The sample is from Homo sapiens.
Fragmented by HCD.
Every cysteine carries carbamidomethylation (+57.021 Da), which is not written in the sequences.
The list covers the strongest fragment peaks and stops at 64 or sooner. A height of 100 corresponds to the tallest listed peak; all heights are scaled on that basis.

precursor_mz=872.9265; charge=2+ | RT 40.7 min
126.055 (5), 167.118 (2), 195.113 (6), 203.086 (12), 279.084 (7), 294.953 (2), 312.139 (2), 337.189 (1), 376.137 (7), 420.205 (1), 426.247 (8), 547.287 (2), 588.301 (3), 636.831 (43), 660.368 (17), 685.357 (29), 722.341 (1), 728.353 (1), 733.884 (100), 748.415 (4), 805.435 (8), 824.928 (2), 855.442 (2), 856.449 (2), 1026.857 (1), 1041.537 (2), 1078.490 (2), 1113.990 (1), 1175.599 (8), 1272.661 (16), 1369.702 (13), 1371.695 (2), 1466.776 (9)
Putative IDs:
* M[Oxidation]MPPPPAAMGPPGAPPGR (0.45)
* MM[Oxidation]PPPPAAMGPPGAPPGR (0.45)
The doubt is over which residue is modified.
From protein: Segment polarity protein dishevelled homolog DVL-3 (DVL3, Q92997)
Organism: Homo sapiens
Neutral mass: 1743.838 Da
Peak identities under the best match:
126.055 5 ?
167.118 2 int. PP-CO
195.113 6 int. PP
203.086 12 int. AM
279.084 7 b2
294.953 2 ?
312.139 2 b3-CH4SO
337.189 1 int. PPAA
376.137 7 b3
420.205 1 ?
426.247 8 y4
547.287 2 ?
588.301 3 y13 2+
636.831 43 y14 2+
660.368 17 ?
685.357 29 y15 2+
722.341 1 ?
728.353 1 ?
733.884 100 y16 2+
748.415 4 y8
805.435 8 y9
824.928 2 ?
855.442 2 ?
856.449 2 ?
1026.857 1 ?
1041.537 2 ?
1078.490 2 ?
1113.990 1 ?
1175.599 8 y13
1272.661 16 y14
1369.702 13 y15
1371.695 2 ?
1466.776 9 y16